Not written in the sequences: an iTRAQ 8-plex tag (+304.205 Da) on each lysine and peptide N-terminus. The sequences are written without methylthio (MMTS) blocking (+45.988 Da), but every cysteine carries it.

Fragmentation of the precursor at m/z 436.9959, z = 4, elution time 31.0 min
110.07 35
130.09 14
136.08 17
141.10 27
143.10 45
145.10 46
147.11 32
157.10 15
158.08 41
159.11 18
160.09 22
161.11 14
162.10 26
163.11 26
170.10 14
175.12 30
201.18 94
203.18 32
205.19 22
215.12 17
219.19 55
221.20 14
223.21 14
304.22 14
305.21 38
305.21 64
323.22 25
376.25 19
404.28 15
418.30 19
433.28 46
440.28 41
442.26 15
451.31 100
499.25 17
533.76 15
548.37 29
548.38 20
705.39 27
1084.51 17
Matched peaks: y1 (451.31) | cleaved tag (305.21) | y2 (548.37) | Y immonium (136.08) | b6 (1084.51)
Top hit: REDYESLPK
Confidence: very high
PTMs: only the fixed ones
Formula: C63[13C]14H125N19[15N]2O24
Monoisotopic mass: 1743.9617 Da
Error: -4.1 ppm
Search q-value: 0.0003
From protein: Deoxynucleoside triphosphate triphosphohydrolase SAMHD1 (SAMHD1, Q9Y3Z3)
Position in protein: 470-478
Species: Homo sapiens
Measured neutral mass: 1743.954 Da

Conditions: The sample material stems from Homo sapiens. Recorded for this sample: strain: Calu-3; material: cells. Protein digestion was performed with trypsin. These spectra were measured on TripleTOF 5600.